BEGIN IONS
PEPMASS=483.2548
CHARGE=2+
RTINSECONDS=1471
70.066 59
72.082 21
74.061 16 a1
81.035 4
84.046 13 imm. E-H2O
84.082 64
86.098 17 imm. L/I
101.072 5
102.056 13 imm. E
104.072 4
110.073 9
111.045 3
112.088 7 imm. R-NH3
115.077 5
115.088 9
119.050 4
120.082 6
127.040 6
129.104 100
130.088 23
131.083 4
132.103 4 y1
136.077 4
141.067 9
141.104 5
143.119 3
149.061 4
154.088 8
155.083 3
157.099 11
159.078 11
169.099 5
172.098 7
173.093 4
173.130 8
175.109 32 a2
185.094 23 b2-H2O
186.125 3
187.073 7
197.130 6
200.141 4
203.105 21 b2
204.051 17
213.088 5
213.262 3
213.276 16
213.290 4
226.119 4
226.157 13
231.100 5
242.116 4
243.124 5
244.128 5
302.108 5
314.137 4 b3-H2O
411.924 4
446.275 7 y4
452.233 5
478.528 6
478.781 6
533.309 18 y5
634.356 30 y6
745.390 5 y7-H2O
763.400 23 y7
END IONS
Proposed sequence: TTETSGRTL, probability 0.99
Molecular formula: C38H68N12O17; Monoisotopic mass: 964.4825 Da; Bond coverage: 5 of 8; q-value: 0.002; Order not fixed by the main ion series: G6-T8

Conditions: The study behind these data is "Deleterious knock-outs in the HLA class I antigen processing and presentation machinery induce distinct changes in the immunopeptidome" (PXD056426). The sample comes from Homo sapiens. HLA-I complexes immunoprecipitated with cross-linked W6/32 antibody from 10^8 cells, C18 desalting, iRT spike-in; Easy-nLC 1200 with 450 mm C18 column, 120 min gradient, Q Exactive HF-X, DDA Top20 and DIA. Sample conditions: strain: HAP1; material: cultured cells; extract: HLA class I immunopeptides (W6/32 immunoprecipitation). Peptides analyzed as is, no protease digest. How were the ions fragmented? By HCD.